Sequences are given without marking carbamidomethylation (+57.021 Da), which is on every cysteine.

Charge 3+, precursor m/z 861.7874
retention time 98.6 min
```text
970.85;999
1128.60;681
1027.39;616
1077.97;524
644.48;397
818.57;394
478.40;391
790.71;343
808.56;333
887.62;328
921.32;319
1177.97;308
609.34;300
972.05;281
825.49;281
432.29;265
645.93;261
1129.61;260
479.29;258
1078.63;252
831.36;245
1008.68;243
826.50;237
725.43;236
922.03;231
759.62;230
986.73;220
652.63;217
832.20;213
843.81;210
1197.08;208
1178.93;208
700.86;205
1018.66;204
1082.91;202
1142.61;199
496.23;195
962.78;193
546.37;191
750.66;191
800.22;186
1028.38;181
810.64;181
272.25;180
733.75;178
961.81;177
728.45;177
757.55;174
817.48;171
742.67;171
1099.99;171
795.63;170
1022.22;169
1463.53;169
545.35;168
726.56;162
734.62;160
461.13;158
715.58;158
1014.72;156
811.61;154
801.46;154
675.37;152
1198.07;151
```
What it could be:
1. QTVTTLVNLVETYLVQDVLCPR with a sodium ion in place of a proton (+21.982 Da) (unlocalised) - probable
From protein: Uncharacterized protein (LOC114117619, A0AC11D390); Organism: Ovis aries; Neutral mass: 2582.340 Da
Labelled peaks:
y2: 272.25
y3: 432.29
y4: 545.35
y5 or b6: 644.48
b12-H2O^2: 652.63
a7: 715.58
b7-H2O: 725.43
y6: 759.62
b14-H2O^2: 790.71
y7: 887.62
y15^2: 921.32
b17-H2O^2 or y16-H2O^2: 961.81
y16^2 or b17^2: 970.85
y8: 986.73
y17^2: 1027.39
y18^2: 1077.97
y20^2: 1177.97

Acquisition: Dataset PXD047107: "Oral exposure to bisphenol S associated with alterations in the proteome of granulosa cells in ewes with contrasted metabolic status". In terms of species, the sample is from Ovis aries. The protein sample was treated with trypsin for digestion. The mass spectrometer used for acquisition was LTQ Orbitrap Velos. Fragment masses are of low resolution, good to about 0.5 m/z.